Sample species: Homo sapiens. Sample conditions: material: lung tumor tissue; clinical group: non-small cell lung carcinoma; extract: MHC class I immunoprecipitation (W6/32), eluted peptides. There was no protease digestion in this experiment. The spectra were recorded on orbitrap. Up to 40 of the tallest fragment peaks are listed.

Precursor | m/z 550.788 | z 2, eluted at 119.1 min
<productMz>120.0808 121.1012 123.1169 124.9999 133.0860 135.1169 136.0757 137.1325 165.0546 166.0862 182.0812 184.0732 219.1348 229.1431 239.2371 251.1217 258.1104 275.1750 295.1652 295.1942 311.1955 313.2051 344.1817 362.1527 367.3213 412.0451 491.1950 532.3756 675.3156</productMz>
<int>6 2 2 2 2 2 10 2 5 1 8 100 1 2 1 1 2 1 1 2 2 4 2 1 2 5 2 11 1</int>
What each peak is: 182.08 (y1), 295.17 (y2), 362.15 (b3-H2O), 491.20 (b4-H2O), 675.32 (b6-H2O), 251.12 (a2), 120.08 (imm(F)), 136.08 (imm(Y))
Candidate: MFTELAILY
How sure: 0.90
PTMs: none; Formula: C53H81N9O14S; Calculated mass: 1099.5624 Da; Share of listed intensity explained: 17%; Cleavages seen: 2 of 8; Order not shown by the fragments: M1-I7